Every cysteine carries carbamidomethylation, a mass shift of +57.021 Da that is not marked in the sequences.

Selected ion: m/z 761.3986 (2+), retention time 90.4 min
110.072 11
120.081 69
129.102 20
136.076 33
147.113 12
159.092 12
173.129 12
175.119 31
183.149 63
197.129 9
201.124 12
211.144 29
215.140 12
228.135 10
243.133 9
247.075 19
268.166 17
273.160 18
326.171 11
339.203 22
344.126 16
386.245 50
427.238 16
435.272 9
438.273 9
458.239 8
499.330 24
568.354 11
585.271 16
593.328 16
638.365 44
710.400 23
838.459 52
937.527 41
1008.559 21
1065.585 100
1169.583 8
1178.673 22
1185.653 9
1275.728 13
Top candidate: MDPLGAVQFQFLR, 0.99
PTMs: none
Monoisotopic mass: 1520.7810 Da
Error: +1.1 ppm
Matched intensity: 68%
Bonds covered: 9 of 12
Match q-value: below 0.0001
Organism: Ectocarpus siliculosus
Residues whose order the peaks leave open: M1-D2, F9-Q10, F11-L12
Identified fragments:
* 120.081 = immonium F
* 175.119 = y1
* 183.149 = PL-CO internal
* 211.144 = PL internal
* 228.135 = VQ internal
* 247.075 = b2
* 268.166 = PLG internal
* 326.171 = DPL internal
* 339.203 = PLGA internal
* 344.126 = b3
* 435.272 = y3
* 438.273 = PLGAV internal
* 585.271 = b6
* 638.365 = y11²⁺
* 710.400 = y5
* 838.459 = y6
* 937.527 = y7
* 1008.559 = y8
* 1065.585 = y9
* 1178.673 = y10
* 1275.728 = y11

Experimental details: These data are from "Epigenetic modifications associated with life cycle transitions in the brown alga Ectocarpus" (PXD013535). Species of origin: Ectocarpus siliculosus. Conditions of this sample: strain: Ec32; material: histones from isolated nuclei; extract: acid-extracted histones, SDS-PAGE gel band, protease digest. Enzyme: trypsin. Setup: Q Exactive HF-X, HCD.